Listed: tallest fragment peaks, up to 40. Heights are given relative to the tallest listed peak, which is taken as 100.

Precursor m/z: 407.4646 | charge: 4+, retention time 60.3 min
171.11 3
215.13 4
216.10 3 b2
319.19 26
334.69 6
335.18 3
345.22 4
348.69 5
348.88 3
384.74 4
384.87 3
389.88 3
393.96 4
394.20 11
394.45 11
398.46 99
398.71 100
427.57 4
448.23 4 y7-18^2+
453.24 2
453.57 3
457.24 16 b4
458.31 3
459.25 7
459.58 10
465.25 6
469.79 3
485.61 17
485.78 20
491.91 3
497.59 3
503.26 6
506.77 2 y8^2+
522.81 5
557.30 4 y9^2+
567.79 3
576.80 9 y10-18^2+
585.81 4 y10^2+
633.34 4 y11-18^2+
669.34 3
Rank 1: TNQIGTVNDRLMHK (confidence 90%)
Modified residues: none
Elemental formula: C67H115N23O22S
Mass error: -0.9 ppm
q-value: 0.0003
From protein: IST1 homolog (Ist1, Q9CX00)
Protein's organism: Mus musculus
Order not fixed by the main ion series: T1-N2, Q3-I4, V7-K14

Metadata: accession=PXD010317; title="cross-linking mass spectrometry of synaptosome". Organism: Mus musculus. Conditions of this sample: run type: fraction series; strain: C57BL/6; material: hippocampus; extract: synaptosome fraction; treatment: DSSO cross-linking; fraction: SCX fraction 18. Cleaved with trypsin. For these measurements the instrument was LTQ Orbitrap Elite and fragmentation was done by CID.